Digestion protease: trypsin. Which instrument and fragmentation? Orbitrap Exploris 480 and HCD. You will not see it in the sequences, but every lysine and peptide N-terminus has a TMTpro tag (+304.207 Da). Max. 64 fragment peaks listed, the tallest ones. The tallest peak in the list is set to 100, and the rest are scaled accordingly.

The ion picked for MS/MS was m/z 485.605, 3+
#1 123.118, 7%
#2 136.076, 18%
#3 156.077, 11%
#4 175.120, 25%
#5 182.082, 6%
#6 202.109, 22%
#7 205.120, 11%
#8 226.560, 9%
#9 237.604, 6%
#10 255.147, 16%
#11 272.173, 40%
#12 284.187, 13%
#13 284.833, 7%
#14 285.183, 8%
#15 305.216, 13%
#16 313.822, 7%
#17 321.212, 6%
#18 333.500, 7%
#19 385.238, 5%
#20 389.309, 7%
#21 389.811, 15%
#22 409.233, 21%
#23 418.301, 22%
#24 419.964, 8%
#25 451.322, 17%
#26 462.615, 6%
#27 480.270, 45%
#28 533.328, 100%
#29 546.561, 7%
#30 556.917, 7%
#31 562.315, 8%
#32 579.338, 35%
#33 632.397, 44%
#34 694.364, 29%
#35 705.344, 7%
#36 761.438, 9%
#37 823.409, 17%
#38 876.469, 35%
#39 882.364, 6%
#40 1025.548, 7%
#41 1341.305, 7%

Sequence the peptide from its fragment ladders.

Taking the precursor at m/z 485.605 with its charge of 3+, we get a neutral mass of 1453.793 Da.

Stepping through the y ions from the C-terminus, beginning from water plus a proton (19.018):
y1 175.120: +156.102 = R
y2 272.173: +97.053 = P
y3 409.233: +137.060 = H
y4 480.270: +71.037 = A
y5 579.338: +99.068 = V
y6 694.364: +115.026 = D
y7 823.409: +129.045 = E
Gap from the last y ion to MH+: 631.39 = an unassigned stretch

b fragments, read from the N-terminus, starting with one proton (1.007):
b1 418.301: +417.294 = L/I with the terminal +304.21
b2 533.328: +115.027 = D
b3 632.397: +99.069 = V
b4 761.438: +129.041 = E
b5 876.469: +115.031 = D

The matched sequence, LDVEDVAHPR, has a theoretical mass of 1453.785 Da. These steps cannot tell L from I.

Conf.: very high
Fragment matches: 533.328 b2, 480.270 y4, 632.397 b3, 272.173 y2, 876.469 b5, 579.338 y5, 694.364 y6, 175.120 y1, 418.301 b1, 409.233 y3, 823.409 y7, 255.147 y2-NH3, 305.216 whole tag, 205.120 y3^2, 761.438 b4, 562.315 y5-NH3